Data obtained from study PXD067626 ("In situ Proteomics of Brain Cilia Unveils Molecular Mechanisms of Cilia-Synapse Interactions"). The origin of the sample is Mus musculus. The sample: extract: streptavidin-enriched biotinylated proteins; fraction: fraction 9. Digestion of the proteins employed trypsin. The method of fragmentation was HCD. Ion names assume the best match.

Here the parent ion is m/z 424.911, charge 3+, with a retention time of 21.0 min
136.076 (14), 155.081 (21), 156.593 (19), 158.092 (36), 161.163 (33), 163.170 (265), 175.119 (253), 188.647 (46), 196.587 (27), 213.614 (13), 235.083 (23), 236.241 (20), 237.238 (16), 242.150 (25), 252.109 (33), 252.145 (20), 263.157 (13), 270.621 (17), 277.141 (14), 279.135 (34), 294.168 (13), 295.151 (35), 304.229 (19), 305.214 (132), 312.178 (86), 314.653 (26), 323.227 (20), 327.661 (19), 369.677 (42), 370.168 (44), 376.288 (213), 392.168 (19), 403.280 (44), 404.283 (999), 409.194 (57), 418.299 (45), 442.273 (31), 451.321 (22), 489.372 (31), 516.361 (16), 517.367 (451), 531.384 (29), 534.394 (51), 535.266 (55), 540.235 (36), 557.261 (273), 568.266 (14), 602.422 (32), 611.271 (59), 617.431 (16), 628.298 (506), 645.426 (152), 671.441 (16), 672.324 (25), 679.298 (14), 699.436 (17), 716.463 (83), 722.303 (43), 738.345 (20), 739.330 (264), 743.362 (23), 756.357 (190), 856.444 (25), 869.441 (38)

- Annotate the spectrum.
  {"y2^2": 156.593, "y1-NH3": 158.092, "y1": 175.119, "y3^2": 213.614, "internal IQ": 242.150, "internal NH": 252.109, "y4-NH3^2": 270.621, "y4^2": 279.135, "y2-H2O": 294.168, "y2-NH3": 295.151, "tag ion": 305.214, "y2": 312.178, "y5^2": 314.653, "y6-NH3^2": 370.168, "a1": 376.288, "b1": 404.283, "y3-NH3": 409.194, "a2": 489.372, "b2": 517.367, "y4-NH3": 540.235, "y4": 557.261, "y5-NH3": 611.271, "a3": 617.431, "y5": 628.298, "b3": 645.426, "b4-NH3": 699.436, "b4": 716.463, "y6-NH3": 739.330, "y6": 756.357, "y7": 869.441}

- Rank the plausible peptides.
    (+304.21)-VIQAMNHR	very high